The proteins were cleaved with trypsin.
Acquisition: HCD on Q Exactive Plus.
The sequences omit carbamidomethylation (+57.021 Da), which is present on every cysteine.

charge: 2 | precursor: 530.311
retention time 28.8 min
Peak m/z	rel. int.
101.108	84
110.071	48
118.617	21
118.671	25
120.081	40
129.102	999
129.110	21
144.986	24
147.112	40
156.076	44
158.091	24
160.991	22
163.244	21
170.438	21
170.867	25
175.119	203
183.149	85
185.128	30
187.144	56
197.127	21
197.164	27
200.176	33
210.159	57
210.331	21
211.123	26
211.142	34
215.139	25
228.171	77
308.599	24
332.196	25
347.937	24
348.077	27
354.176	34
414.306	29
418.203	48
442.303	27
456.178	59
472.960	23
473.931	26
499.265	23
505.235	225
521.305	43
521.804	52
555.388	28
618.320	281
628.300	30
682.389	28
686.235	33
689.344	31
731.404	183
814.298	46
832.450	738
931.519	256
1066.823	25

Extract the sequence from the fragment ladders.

The precursor ion at m/z 530.311 carries charge 2+, so its neutral mass is 1058.607 Da.

y ladder (C-terminus first), start = water + proton (19.018):
y1 175.119: +156.101 = R
y ion 418.203: +243.084 = a gap (could be D + Q, or E + N, or G + W, in either order)
y ion 505.235: +87.032 = S
y ion 618.320: +113.085 = L/I
y ion 731.404: +113.084 = L/I
y ion 832.450: +101.046 = T
y ion 931.519: +99.069 = V
Last y ion to whole peptide (MH+): 128.10 = K

b series, reading in from the N-terminus, initial value a proton (1.007):
b2 228.171: +227.164 = a gap (could be K + V, in either order)
b4 442.303: +214.132 = a gap (could be L/I + T, in either order)
b5 555.388: +113.085 = L/I

These steps get as far as KVTLLS(243.084 Da)R, leaving the gaps open. Leu and Ile weigh the same, so both are written L.

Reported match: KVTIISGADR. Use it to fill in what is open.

243.084: GAD, 243.086 by calculation
Peptide mass: 1058.608 Da (calculated).

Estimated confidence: confident, 99%
Peak labels: 101.108 a1 | 158.091 y1-NH3 | 175.119 y1 | 187.144 internal-TI-CO | 197.127 internal-TI-H2O | 200.176 a2 | 210.159 b2-H2O | 211.142 b2-NH3 | 215.139 internal-TI | 228.171 b2 | 414.306 a4 | 418.203 y4 | 442.303 b4 | 505.235 y5 | 521.305 prec-H2O++ | 521.804 prec-H2O++ M+1 | 555.388 b5 | 618.320 y6 | 731.404 y7 | 832.450 y8 | 931.519 y9